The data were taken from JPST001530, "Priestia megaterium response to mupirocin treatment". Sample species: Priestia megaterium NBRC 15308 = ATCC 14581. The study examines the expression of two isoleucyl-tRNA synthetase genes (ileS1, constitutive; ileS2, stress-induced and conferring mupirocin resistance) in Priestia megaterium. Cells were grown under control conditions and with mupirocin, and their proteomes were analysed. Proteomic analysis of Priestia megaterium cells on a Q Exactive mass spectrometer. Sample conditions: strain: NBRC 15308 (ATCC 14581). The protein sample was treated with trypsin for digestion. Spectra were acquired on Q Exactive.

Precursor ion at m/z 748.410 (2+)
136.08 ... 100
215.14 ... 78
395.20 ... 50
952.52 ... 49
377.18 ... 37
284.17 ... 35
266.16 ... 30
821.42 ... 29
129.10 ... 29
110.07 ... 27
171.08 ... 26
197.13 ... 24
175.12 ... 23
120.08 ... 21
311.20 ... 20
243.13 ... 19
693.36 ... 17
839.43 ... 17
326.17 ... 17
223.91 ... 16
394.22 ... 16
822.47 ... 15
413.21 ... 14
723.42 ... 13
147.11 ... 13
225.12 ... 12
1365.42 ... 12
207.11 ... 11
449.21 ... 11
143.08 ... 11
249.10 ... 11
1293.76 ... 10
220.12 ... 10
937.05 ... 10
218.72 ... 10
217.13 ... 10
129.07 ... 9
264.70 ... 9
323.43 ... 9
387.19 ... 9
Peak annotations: y1 +K at 147.11; y2 +H at 284.17; y7 at 839.43; y8 +I at 952.52; b2 +EL at 243.13; y1-H2O at 129.10; y2-H2O at 266.16; y3-H2O at 394.22; y3-NH3 at 395.20; y6-NH3 at 693.36; y7-H2O at 821.42; b2-H2O at 225.12; b3-H2O at 326.17; a2 at 215.14; H immonium at 110.07
Potential peptides:
  ELTSLIEQGIQHK	0.90
Explained intensity: 49% | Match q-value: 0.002 | Species: Priestia megaterium | Stretches of unproven order: E1-L2, T3-L5, E7-Q11